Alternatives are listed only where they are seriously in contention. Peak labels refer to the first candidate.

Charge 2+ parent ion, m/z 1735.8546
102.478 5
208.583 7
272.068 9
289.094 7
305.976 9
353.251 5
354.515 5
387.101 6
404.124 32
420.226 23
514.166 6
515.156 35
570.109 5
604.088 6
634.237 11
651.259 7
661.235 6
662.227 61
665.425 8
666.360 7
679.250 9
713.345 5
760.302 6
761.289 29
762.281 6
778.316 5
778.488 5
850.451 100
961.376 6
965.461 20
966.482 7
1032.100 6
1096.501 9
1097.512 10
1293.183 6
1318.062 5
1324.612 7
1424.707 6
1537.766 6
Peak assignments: 272.068 is b2-NH3, 289.094 is b2, 387.101 is b3-NH3, 404.124 is b3, 420.226 is y3, 514.166 is b4-H2O, 515.156 is b4-NH3, 661.235 is b5-H2O, 662.227 is b5-NH3, 666.360 is y5, 679.250 is b5, 760.302 is b6-H2O, 761.289 is b6-NH3, 778.316 is b6, 850.451 is y7, 961.376 is b8-NH3, 965.461 is y8, 1096.501 is y9, 1097.512 is y9 13C, 1324.612 is y11
Leading candidate: QC(cam)DQFVAEYEPVLIEILVEVMDPSFVC(cam)LK, 90%
Formula: C157H244N34O48S3; Calculated monoisotopic mass: 3469.6859 Da; Error: +2.5 ppm; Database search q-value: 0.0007; Protein match: Prosaposin (PSAP, P07602); Taxon: Homo sapiens; Observed mass: 3469.695 Da; Order taken from the database: Q1-C2, Q4-F5, A7-V18, E19-V20, P23-S24, F25-V26, C27-K29

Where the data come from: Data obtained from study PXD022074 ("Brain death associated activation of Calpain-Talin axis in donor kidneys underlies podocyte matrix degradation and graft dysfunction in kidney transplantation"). organism=Homo sapiens. Sample conditions: run type: fraction series; material: kidney cortex biopsy, pooled; fraction: gel slice 24. Proteolysis: trypsin. The instrument used was Q Exactive HF.